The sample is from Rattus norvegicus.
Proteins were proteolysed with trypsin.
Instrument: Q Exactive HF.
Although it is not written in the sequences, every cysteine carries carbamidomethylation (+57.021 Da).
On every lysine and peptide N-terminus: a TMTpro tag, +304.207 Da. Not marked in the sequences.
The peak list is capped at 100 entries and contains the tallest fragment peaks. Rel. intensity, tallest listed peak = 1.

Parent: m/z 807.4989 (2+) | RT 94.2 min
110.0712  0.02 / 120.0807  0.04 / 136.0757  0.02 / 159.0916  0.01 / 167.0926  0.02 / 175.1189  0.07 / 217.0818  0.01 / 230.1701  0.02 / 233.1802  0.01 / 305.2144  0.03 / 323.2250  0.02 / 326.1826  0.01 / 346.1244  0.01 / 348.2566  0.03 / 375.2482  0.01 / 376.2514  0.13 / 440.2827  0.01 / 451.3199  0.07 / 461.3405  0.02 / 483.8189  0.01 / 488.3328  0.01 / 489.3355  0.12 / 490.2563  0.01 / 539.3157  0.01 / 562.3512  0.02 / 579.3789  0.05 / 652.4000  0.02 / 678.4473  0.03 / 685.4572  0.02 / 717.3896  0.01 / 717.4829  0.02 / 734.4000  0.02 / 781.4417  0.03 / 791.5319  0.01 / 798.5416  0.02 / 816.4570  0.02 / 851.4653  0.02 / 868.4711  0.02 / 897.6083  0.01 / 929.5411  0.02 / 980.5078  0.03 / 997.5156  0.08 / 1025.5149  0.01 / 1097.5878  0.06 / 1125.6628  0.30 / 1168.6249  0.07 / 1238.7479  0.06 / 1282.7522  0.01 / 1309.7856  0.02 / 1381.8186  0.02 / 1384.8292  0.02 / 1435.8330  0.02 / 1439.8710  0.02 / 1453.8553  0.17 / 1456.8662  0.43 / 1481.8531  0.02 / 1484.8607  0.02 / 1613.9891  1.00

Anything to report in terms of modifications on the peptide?
None to report.

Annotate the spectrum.
175.1189 y1, 717.3896 y6, 816.4570 y7, 929.5411 y8, 1125.6628 y10, 1238.7479 y11, 376.2514 b1, 489.3355 b2, 685.4572 b4, 798.5416 b5, 897.6083 b6, 1439.8710 b11, 348.2566 a1, 461.3405 a2, 1613.9891 parent, 305.2144 cleaved tag

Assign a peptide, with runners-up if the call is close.
AIPVLVSVLQDR
Reliability: very strong, 99%
Probably co-isolated: AYLESEVAISEELVQK, charge 3, m/z 806.12; its peaks: 451.3199 y1, 539.3157 b2, 579.3789 y2, 652.4000 b3, 678.4473 y3, 781.4417 b4, 791.5319 y4, 868.4711 b5, 997.5156 b6